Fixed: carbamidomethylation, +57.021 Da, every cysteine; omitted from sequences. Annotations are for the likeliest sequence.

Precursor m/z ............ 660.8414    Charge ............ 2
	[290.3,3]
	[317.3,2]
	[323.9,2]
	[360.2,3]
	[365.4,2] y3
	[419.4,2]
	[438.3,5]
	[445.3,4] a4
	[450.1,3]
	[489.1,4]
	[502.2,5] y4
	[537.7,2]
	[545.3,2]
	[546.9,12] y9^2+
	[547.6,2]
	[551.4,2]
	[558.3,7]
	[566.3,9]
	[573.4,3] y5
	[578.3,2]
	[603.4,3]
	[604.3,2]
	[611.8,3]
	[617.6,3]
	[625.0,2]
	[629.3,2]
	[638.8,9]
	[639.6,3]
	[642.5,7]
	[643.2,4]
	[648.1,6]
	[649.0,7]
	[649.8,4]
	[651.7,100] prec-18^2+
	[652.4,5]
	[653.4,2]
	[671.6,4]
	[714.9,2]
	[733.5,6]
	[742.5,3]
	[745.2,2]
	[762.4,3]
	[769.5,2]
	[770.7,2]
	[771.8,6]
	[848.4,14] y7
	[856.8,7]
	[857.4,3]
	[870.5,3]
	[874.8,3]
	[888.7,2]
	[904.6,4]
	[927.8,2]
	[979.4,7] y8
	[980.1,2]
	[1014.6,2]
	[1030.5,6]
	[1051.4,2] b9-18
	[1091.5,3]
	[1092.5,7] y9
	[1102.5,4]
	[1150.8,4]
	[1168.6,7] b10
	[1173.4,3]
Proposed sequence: EVLMDCAHLVK[Label:13C(6)]
How sure: 0.99
Modified residues: a heavy SILAC label on K11 | Error: +0.7 ppm | From protein: Coiled-coil domain-containing protein 25 (Ccdc25, Q78PG9) | Position in protein: 66-76 | Protein's organism: Mus musculus | Precursor neutral mass: 1319.668 Da | Stretches of unproven order: E1-V2, D5-C6, L9-V10

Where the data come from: Sample: Mus musculus. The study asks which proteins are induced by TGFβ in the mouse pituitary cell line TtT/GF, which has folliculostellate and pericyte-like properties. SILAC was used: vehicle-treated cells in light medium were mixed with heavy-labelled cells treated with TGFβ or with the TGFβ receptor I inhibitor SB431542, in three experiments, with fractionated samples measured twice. The sample: strain: TtT/GF; material: cultured cells; silac mix: vehicle (light) and TGFβ (heavy); fraction: fraction 8. Proteolysis was carried out with trypsin. Analysis was carried out on LTQ Orbitrap. Fragment masses are of low resolution, good to about 0.5 m/z.